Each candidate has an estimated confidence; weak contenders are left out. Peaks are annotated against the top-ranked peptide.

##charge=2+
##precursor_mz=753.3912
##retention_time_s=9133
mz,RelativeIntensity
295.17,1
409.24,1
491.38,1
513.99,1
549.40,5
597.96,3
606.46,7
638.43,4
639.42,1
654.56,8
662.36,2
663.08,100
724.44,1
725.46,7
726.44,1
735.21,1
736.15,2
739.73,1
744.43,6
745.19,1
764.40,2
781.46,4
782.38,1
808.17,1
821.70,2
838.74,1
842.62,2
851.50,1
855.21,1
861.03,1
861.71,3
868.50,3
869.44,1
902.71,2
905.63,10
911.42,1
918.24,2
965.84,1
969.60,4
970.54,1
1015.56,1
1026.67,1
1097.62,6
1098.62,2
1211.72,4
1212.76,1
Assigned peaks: 409.24 y3 +NLY, 781.46 y7, 868.50 y8 +S, 638.43 b2 +[+304.2071]-WF, 725.46 b3 +S, 969.60 b5 +PF, 1097.62 b7 +GA, 1211.72 b8 +N, 744.43 precursor-H2O^2, 639.42 b2+i, 726.44 b3+i, 782.38 y7+i, 869.44 y8+i, 970.54 b5+i, 1098.62 b7+i, 1212.76 b8+i
Likeliest peptide: [+304.2071]-WFSPFGANLY 99%
Mods: a TMTpro tag on the N-terminus; Chemical formula: C69[13C]7H101N13[15N]2O17; Theoretical neutral mass: 1504.7675 Da; Precursor error: +0.2 ppm; Bond coverage: 5 of 9; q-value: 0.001; Taxon: Escherichia coli; Order not shown by the fragments: W1-F2, P4-F5, G6-A7, L9-Y10

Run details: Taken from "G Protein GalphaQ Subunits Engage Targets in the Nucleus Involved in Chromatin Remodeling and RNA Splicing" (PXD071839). Sample: Homo sapiens. Sample conditions: strain: HEK293A; material: cells; extract: streptavidin pulldown of biotinylated proteins; multiplexed conditions: Galphaq(Q209L)-TurboID, Galphaq(wild type)-TurboID, TurboID-CaaX control. Enzyme used for proteolysis: trypsin. MS2 spectra: CID, acquired on Orbitrap Fusion. The fragment scans are low resolution (about ±0.5 m/z).